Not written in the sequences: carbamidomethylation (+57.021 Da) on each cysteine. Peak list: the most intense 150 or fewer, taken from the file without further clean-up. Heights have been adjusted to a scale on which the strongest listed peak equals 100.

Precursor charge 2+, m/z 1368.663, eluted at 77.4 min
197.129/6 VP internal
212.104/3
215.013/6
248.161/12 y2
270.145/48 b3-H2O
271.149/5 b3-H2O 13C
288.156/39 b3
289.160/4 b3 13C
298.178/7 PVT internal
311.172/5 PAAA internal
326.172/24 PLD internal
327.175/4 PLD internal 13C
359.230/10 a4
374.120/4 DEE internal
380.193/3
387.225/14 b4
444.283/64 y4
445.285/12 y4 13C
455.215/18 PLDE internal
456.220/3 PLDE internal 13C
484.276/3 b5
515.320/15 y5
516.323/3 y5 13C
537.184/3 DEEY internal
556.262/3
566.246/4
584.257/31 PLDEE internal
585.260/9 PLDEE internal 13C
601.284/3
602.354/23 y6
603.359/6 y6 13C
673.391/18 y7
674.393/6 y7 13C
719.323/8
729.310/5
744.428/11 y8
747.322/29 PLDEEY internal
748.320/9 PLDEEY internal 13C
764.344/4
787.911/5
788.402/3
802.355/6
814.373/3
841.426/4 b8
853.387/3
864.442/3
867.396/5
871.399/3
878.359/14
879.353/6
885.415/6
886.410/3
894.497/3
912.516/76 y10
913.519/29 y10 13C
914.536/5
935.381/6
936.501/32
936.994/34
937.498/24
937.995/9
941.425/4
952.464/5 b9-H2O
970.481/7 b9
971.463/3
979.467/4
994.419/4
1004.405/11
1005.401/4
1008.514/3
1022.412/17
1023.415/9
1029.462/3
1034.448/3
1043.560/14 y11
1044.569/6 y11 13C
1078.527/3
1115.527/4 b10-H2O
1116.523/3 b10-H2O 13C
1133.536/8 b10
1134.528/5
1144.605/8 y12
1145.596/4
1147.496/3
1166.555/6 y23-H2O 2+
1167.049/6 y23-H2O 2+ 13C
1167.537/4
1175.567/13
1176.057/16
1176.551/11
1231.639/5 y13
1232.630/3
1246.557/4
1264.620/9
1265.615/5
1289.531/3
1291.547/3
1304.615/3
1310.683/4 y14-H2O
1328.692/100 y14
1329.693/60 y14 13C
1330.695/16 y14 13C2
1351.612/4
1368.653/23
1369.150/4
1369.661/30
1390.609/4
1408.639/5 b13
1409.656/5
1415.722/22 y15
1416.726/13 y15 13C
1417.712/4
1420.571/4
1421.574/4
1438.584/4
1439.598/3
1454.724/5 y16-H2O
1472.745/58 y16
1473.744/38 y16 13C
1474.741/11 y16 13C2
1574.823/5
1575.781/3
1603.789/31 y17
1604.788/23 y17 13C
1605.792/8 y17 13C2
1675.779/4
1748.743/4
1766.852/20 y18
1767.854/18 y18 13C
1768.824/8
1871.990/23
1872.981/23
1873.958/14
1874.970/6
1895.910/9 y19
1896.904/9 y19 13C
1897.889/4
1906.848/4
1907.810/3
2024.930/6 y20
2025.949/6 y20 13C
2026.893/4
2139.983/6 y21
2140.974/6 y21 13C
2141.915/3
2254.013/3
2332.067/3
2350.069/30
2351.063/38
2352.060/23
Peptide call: SSLVPLDEEYMGSPSTMPAAASAPVTK
P(correct): 0.99
Other candidates: none
Modifications: none
Monoisotopic mass: 2735.3034 Da
Explained intensity: 62%
Bond coverage: 21 of 26
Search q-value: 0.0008
Species: Ectocarpus siliculosus
Observed mass: 2735.311 Da
Peptide ends: one end was not made by the enzyme
Order taken from the database: S1-L3, P18-A19, P24-V25, T26-K27

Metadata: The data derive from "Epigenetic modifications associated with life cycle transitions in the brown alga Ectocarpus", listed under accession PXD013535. The sample under study is from Ectocarpus siliculosus. Proteins were digested with trypsin. Fragment spectra were generated by HCD and measured on Q Exactive HF-X.